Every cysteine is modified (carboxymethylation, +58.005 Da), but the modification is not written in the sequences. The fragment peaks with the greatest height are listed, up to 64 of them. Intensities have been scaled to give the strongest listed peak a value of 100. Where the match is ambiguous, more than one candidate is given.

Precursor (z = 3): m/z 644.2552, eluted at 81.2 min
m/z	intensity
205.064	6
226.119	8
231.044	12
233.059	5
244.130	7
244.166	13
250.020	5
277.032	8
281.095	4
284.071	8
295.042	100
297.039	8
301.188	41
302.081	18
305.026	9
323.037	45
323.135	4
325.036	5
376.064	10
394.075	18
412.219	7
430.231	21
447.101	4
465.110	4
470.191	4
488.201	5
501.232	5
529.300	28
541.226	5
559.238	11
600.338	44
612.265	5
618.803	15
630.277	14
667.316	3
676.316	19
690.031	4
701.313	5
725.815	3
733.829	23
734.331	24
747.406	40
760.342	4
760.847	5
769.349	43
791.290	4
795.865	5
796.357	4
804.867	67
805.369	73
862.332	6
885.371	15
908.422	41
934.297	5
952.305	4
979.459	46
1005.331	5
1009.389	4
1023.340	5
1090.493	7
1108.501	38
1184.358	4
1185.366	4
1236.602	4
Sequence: CCAADDKEACFAVEGPK (0.99)
Elemental formula: C78H119N19O32S3
Bond coverage: 15 of 16
Protein match: Albumin (ALB, P02769)
Organism: Bos taurus
Residues whose order the peaks leave open: P16-K17
Peak annotations:
205.064	6	CA-CO internal
226.119	8	unassigned
231.044	12	unassigned
233.059	5	CA internal
244.130	7	DK internal
244.166	13	y2
250.020	5	unassigned
277.032	8	unassigned
281.095	4	unassigned
284.071	8	unassigned
295.042	100	a2
297.039	8	unassigned
301.188	41	y3
302.081	18	unassigned
305.026	9	b2-H2O
323.037	45	b2
323.135	4	unassigned
325.036	5	unassigned
376.064	10	b3-H2O
394.075	18	b3
412.219	7	y4-H2O
430.231	21	y4
447.101	4	b4-H2O
465.110	4	b4
470.191	4	unassigned
488.201	5	DDKE internal
501.232	5	unassigned
529.300	28	y5
541.226	5	unassigned
559.238	11	unassigned
600.338	44	y6
612.265	5	unassigned
618.803	15	y11 2+
630.277	14	unassigned
667.316	3	y12-H2O 2+
676.316	19	y12 2+
690.031	4	unassigned
701.313	5	unassigned
725.815	3	unassigned
733.829	23	y13 2+
734.331	24	y13 2+ isotope
747.406	40	y7
760.342	4	y14-H2O 2+
760.847	5	y14-H2O 2+ isotope
769.349	43	y14 2+
791.290	4	unassigned
795.865	5	y15-H2O 2+
796.357	4	y15-NH3 2+
804.867	67	y15 2+
805.369	73	y15 2+ isotope
862.332	6	unassigned
885.371	15	y16 2+
908.422	41	y8
934.297	5	b8-H2O
952.305	4	b8
979.459	46	y9
1005.331	5	b9-H2O
1009.389	4	unassigned
1023.340	5	b9
1090.493	7	y10-H2O
1108.501	38	y10
1184.358	4	b10
1185.366	4	b10 isotope
1236.602	4	y11

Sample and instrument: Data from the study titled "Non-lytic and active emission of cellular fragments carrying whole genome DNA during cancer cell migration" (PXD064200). This one is from Mus musculus. Proteins were cut into peptides with trypsin. The instrument used was Orbitrap Fusion.